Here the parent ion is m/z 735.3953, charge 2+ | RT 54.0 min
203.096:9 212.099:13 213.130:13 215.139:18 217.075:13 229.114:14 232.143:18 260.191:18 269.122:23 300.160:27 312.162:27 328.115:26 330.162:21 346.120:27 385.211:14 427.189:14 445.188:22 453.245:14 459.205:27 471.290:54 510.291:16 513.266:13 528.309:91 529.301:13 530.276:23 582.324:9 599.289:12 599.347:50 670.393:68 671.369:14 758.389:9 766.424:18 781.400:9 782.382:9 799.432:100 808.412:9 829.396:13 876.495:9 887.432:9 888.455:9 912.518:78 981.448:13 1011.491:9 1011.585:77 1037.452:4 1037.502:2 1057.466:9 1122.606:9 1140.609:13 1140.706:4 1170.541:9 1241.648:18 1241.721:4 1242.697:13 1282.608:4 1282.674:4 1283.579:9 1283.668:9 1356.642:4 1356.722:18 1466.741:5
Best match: IDTEVLEAAGPNLK
Probability correct: 99%
Formula: C64H108N16O23; Mass error: -0.9 ppm; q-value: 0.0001; Neutral mass: 1468.776 Da; Residues the ladder does not order: P11-K14
Labelled peaks: b2 229.11, GPN internal 269.12, DTE-H2O internal 328.12, b3 330.16, DTE internal 346.12, DTEV internal 445.19, b4 459.21, y4 471.29, y5 528.31, y6-NH3 582.32, y6 599.35, y7 670.39, b6 671.37, b7-H2O 782.38, y8 799.43, y9 912.52, y10 1011.59, y11-H2O 1122.61, y11 1140.61, y13 1356.72

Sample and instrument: Species sampled: Oncorhynchus mykiss. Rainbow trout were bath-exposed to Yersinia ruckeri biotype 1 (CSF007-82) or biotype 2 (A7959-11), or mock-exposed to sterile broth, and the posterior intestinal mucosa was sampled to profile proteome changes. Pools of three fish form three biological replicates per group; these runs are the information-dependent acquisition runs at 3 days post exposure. Recorded for this sample: material: posterior intestinal mucosa; treatment: Yersinia ruckeri biotype 1 (CSF007-82) bath exposure; time: 3 days post exposure; extract: FASP tryptic digest. Cleavage enzyme: trypsin. Source instrument: TripleTOF 5600.